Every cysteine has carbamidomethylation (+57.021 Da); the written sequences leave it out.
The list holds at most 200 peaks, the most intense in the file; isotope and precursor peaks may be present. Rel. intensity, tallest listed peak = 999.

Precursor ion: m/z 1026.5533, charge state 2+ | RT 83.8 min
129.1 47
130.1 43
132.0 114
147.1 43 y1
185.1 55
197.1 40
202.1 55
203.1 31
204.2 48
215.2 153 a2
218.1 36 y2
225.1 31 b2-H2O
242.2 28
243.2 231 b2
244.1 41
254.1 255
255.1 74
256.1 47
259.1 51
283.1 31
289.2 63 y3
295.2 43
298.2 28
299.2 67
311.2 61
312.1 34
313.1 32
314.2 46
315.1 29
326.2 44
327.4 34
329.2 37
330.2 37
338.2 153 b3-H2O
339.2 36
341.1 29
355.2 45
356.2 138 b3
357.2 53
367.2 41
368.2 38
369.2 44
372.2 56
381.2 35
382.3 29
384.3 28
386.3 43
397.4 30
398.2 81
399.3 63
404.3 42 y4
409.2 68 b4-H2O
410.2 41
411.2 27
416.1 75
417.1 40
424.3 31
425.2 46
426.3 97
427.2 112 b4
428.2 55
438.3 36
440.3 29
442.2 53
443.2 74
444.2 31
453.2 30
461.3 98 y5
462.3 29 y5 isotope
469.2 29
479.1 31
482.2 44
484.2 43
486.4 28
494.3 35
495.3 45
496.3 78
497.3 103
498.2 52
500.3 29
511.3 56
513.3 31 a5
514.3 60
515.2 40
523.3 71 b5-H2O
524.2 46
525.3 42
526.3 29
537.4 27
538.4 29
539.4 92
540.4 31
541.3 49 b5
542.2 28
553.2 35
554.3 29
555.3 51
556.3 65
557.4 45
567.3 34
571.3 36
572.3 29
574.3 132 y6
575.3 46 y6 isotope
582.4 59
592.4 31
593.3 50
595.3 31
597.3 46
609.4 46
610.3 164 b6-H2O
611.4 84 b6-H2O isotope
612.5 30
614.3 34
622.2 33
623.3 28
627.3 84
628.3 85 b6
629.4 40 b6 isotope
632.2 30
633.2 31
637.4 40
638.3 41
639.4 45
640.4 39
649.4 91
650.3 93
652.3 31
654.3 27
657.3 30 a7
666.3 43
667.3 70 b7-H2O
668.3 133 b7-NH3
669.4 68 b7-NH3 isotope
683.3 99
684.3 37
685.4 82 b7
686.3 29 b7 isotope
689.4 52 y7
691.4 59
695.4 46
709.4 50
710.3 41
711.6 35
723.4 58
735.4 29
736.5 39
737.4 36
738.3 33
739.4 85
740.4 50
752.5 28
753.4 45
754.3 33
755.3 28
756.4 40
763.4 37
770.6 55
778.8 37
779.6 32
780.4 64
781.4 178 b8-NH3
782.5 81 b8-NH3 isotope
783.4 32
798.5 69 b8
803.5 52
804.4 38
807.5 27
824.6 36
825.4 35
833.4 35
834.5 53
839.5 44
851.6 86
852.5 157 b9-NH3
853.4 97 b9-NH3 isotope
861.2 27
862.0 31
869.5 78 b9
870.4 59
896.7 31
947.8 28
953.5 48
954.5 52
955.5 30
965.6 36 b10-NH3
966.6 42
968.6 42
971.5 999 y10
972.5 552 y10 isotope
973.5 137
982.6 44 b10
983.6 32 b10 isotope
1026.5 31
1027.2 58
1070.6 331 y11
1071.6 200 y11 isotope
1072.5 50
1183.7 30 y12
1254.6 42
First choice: EILANSGLAIVPANDLGDAAK
Est. probability: 99%
Other possibilities: nothing close
Mods: none | Elemental formula: C89H150N24O31 | Theoretical neutral mass: 2051.0899 Da | Precursor mass error: +1.1 ppm | Bond coverage: 17 of 20 | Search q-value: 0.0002 | Precursor neutral mass: 2051.092 Da | Residues the ladder does not order: E1-I2, P12-N14

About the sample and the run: Species in the dataset: Rhizobium sp. Leaf68 and Sphingomonas sp. Leaf257. Proteins were cut into peptides with trypsin. For these measurements the instrument was Orbitrap Fusion and fragmentation was done by HCD. MS2 resolution: low (0.5 m/z tolerance).